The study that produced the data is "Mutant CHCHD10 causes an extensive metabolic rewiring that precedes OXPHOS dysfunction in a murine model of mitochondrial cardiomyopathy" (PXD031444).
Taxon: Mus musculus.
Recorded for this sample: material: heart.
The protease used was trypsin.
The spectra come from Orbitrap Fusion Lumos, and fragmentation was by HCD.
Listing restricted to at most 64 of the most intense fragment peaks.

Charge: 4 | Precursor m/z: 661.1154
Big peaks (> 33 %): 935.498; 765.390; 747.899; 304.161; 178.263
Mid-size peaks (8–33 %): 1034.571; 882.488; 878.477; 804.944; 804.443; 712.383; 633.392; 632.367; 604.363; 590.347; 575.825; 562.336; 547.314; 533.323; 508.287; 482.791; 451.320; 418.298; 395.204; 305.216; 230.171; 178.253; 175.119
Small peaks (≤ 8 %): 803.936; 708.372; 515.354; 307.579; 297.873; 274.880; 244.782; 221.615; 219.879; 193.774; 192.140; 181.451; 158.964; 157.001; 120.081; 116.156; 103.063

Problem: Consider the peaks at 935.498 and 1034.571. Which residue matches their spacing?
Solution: The spacing of 99.073 matches valine (V), whose residue mass is 99.068.

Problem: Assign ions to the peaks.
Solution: {"y1 +R": 175.119, "y2 +E": 304.161, "y5++ +K(tmtpro)LD": 482.791, "y6++ +E": 547.314, "y7++ +G": 575.825, "y8++ +I": 632.367, "y9++ +C(cam)": 712.383, "y10++ +A": 747.899, "y11++ +I": 804.443, "y13++ +GV": 882.488, "b4": 395.204, "b5 +L": 508.287, "b7 +AE": 708.372, "b8 +G": 765.390, "b9 +L": 878.477, "b10 +G": 935.498, "b11 +V": 1034.571, "intact tag": 305.216, "y11++ M+1": 804.944}

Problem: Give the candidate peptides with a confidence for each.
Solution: VSHALAEGLGVIAC(cam)IGEK(tmtpro)LDER
Confidence in the match: firm, 99%

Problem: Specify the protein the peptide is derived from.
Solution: Triosephosphate isomerase (Tpi1, P17751), residues 114 to 135.